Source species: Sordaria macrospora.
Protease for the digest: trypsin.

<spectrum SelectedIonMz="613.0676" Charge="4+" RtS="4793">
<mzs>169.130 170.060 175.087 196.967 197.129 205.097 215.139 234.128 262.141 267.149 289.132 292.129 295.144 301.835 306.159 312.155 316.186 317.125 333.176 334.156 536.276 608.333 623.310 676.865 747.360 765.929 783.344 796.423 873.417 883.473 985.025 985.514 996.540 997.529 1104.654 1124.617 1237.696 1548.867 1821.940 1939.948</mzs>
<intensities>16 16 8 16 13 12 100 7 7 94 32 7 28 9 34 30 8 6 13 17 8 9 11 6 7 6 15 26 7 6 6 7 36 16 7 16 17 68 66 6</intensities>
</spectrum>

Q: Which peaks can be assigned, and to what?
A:
mz,ion
262.14,y2 +DK
333.18,y3 +A
608.33,y5 +FK
796.42,y7 +ST
996.54,y9 +SI
1124.62,y10 +K
1237.70,y11 +L
676.87,y12²⁺ +D
1548.87,y14 +PV
1821.94,y17 +GSE
985.03,y18²⁺ +F
295.14,b2 +FF
765.93,y14-H2O²⁺
267.15,a2
197.13,PV internal
205.10,FG internal
292.13,FGS internal
306.16,FW-CO internal
312.16,PVD internal
334.16,FW internal

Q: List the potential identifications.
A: FFWFGSEPVDLKSISTFKADK
How sure: 0.99

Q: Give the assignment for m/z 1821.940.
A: Assignment for m/z 1821.940: y17, i.e. the last 17 residues (GSEPVDLKSISTFKADK), charge 1+.

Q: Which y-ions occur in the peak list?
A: y2, y3, y5, y7, y9, y10, y11, y12, y14, y17 and y18.